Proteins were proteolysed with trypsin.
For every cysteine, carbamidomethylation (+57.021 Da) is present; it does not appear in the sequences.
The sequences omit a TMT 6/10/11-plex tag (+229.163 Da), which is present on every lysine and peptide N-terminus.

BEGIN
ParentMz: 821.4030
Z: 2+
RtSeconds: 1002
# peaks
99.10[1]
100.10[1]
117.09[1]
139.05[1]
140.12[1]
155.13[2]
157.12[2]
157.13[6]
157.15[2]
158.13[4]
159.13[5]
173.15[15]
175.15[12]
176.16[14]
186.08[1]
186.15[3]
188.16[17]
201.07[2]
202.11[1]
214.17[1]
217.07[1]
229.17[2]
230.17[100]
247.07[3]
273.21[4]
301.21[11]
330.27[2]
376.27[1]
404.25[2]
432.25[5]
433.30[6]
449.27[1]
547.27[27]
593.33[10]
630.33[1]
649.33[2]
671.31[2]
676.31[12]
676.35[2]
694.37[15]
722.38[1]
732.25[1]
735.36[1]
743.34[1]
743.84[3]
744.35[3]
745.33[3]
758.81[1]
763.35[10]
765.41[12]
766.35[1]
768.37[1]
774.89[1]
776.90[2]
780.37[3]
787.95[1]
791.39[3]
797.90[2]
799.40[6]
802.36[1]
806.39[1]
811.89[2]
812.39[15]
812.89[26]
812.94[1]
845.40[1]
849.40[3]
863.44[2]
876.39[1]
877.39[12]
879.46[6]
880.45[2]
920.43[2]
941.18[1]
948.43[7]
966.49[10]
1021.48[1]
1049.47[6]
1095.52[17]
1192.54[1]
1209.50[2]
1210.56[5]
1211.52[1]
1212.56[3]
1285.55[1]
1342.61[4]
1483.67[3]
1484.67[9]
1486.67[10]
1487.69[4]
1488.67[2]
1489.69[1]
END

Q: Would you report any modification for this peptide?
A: No modifications to list.

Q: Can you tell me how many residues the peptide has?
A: A total of 11 residues.

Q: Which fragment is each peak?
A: [(376.27, "y1+ +K"), (433.30, "y2+ +G"), (593.33, "y3+ +C"), (694.37, "y4+ +T"), (765.41, "y5+ +A"), (879.46, "y6+ +N"), (966.49, "y7+ +S"), (1095.52, "y8+ +E"), (1210.56, "y9+ +D"), (671.31, "y10++ +M"), (301.21, "b1+ +A"), (432.25, "b2+ +M"), (547.27, "b3+ +D"), (676.31, "b4+ +E"), (763.35, "b5+ +S"), (877.39, "b6+ +N"), (948.43, "b7+ +A"), (1049.47, "b8+ +T"), (1209.50, "b9+ +C"), (676.35, "y4-H2O+"), (1192.54, "y9-H2O+"), (745.33, "b5-H2O+"), (273.21, "a1+"), (404.25, "a2+"), (849.40, "a6+"), (920.43, "a7+"), (1021.48, "a8+"), (812.39, "parent-H2O++"), (812.89, "parent-NH3++"), (186.08, "int. NA"), (247.07, "int. MD"), (230.17, "intact tag")]

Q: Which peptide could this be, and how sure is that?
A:
* AMDESNATCGK - 0.99

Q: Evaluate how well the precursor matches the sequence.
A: The expected m/z is 821.4025, making the error +0.6 ppm.

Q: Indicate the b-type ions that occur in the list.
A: b1, b2, b3, b4, b5, b6, b7, b8 and b9.